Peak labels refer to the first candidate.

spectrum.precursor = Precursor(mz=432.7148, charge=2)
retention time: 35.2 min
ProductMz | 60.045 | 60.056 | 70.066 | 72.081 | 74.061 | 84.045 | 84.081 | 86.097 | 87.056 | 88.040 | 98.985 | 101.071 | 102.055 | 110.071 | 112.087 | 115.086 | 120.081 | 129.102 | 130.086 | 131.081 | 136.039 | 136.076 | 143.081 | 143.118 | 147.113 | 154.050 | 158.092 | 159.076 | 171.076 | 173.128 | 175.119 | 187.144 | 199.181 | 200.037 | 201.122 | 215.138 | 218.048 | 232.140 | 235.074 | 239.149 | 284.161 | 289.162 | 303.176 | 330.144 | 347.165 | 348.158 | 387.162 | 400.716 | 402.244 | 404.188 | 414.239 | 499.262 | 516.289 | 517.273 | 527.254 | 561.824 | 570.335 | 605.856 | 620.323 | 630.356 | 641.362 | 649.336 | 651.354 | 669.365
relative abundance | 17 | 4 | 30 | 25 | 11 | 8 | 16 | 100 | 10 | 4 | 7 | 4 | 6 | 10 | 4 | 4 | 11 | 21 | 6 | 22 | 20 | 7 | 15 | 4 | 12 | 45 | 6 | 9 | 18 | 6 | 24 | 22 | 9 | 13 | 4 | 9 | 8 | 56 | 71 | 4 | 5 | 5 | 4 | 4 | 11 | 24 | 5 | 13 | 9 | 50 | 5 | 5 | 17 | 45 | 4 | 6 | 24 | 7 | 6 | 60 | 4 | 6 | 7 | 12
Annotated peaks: {"86.10": "L/I immonium", "235.07": "b2", "630.36": "y6", "232.14": "y2", "404.19": "y4", "517.27": "y5", "175.12": "y1", "348.16": "b3", "171.08": "b2-CH4SO", "60.05": "a1", "400.72": "precursor-CH4SO²⁺", "347.17": "y3", "158.09": "y1-NH3", "284.16": "b3-CH4SO", "387.16": "y4-NH3", "330.14": "b3-H2O", "112.09": "R-NH3 immonium"}
Top hit: SM(ox)LLGN(deam)GR
Chance of being right: 99%
Elemental formula: C34H61N11O13S | Precursor error: -2.4 ppm | Cleavages seen: 6 of 7 | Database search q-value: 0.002

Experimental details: Enzymatic digestion was performed using trypsin. Acquisition details: instrument Orbitrap Fusion, fragmentation HCD.